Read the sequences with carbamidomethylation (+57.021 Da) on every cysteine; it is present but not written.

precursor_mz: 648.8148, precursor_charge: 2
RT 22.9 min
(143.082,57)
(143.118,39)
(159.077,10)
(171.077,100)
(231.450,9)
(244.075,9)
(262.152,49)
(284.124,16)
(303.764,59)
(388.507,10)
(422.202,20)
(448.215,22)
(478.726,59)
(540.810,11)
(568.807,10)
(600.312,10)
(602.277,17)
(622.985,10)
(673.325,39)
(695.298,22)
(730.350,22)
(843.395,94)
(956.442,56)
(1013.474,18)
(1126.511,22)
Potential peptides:
1. GLP(+15.99)GP(+15.99)P(+15.99)GPQGESR: 0.90
Molecular formula: C53H85N17O21
Calculated monoisotopic mass: 1295.6106 Da
Precursor mass error: +3.4 ppm
Bond coverage: 8 of 12
Protein: Collagen alpha-1(XII) chain (COL12A1, A0A3Q2HPX3)
Taxon: Equus caballus
Stretches of unproven order: G1-L2, P8-Q9, G10-E11, S12-R13
Annotated peaks: y2 at 262.152; y4 at 448.215; y6 at 673.325; y7 at 730.350; y8 at 843.395; y8++ at 422.202; y9 at 956.442; y9++ at 478.726; y10 at 1013.474; y11 at 1126.511; a2 at 143.118; P(+15.99)G-CO internal at 143.082; P(+15.99)G internal at 171.077; P(+15.99)GP(+15.99) internal at 284.124

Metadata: Species: Equus caballus. Conditions of this sample: material: dental pulp of cheek tooth; extract: guanidine hydrochloride extract. The digestion used trypsin. Tandem mass spectra were obtained on Q Exactive HF.